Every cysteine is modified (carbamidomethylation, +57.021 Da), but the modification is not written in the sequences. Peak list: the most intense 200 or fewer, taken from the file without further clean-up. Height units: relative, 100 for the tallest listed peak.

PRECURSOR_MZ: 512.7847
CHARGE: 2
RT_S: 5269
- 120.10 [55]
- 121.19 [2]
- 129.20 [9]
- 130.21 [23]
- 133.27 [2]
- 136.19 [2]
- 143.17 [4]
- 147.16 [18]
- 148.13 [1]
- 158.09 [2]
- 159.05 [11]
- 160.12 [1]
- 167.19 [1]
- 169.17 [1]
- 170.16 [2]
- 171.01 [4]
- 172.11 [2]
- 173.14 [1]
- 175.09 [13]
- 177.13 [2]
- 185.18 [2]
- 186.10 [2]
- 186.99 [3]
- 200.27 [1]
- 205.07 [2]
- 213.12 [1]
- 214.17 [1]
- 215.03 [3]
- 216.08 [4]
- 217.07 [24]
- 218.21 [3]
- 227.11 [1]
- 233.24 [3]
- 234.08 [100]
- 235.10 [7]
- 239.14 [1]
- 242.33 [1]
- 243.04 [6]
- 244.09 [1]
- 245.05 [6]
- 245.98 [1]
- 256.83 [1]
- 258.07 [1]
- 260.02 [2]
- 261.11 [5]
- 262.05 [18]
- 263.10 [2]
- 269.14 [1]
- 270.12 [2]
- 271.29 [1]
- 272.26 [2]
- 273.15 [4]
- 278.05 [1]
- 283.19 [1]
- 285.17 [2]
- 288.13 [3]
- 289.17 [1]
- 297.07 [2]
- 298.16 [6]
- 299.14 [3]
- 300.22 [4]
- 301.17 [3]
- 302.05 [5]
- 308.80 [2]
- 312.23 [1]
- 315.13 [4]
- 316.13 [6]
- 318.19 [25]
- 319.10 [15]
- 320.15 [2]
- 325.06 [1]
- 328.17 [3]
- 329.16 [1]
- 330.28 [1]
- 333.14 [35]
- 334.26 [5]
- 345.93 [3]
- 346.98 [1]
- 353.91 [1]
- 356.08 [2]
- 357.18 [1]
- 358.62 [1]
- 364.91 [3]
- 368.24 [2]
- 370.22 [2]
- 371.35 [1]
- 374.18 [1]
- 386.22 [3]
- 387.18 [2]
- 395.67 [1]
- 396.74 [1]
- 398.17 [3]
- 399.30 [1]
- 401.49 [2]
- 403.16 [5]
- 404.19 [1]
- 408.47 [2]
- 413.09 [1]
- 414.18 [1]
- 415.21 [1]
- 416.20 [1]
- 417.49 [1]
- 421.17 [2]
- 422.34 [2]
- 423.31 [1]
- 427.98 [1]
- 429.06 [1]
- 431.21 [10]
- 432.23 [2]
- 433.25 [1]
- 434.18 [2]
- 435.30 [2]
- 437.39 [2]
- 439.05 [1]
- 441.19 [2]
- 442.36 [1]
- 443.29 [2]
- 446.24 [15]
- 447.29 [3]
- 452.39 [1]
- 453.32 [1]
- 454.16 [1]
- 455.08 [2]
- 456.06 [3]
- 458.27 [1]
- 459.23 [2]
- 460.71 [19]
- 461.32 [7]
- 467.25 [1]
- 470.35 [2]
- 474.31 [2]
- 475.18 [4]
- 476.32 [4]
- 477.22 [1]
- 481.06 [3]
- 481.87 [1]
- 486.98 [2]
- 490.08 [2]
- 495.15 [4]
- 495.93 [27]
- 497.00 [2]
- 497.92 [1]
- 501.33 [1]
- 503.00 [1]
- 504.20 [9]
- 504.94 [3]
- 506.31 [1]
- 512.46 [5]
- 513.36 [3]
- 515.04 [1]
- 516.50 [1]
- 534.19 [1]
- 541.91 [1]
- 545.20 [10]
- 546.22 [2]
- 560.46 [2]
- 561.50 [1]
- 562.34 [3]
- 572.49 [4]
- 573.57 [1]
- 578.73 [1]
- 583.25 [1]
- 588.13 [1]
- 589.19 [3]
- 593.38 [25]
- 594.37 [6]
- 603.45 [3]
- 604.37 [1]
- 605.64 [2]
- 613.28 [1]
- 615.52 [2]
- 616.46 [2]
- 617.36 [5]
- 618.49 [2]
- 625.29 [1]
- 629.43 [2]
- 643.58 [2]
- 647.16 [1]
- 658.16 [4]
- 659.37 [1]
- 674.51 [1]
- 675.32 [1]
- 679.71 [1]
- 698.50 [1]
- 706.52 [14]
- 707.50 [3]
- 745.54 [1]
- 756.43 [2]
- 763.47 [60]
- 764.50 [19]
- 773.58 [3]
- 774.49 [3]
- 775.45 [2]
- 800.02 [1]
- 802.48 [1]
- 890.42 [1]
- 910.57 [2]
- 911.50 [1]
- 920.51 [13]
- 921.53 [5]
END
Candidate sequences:
- NFGLFLWK: confident
PTMs: none; Formula: C53H73N11O10; Calculated mass: 1023.5542 Da; Cleavages seen: 7 of 7; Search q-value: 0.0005; Protein: NADH-quinone oxidoreductase subunit L (nuoL, A0A1S1P1H6); Order taken from the database: none
Ion assignments: 120.10 -> Imm-F | 147.16 -> y1 | 159.05 -> Imm-W | 234.08 -> a2 | 245.05 -> b2-NH3 | 262.05 -> b2 | 302.05 -> b3-NH3 | 315.13 -> y2-H2O | 316.13 -> y2-NH3 | 319.10 -> b3 | 333.14 -> y2 | 446.24 -> y3 | 447.29 -> y3 isotope | 562.34 -> b5-NH3 | 593.38 -> y4 | 594.37 -> y4 isotope | 706.52 -> y5 | 707.50 -> y5 isotope | 763.47 -> y6 | 764.50 -> y6 isotope | 910.57 -> y7 | 911.50 -> y7 isotope

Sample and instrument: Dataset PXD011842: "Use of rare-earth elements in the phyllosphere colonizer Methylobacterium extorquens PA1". The specimen is from Methylorubrum extorquens PA1. Protein digestion was performed with trypsin. The instrument was Orbitrap Fusion, and the fragmentation method was HCD. MS2 resolution: low (0.5 m/z tolerance).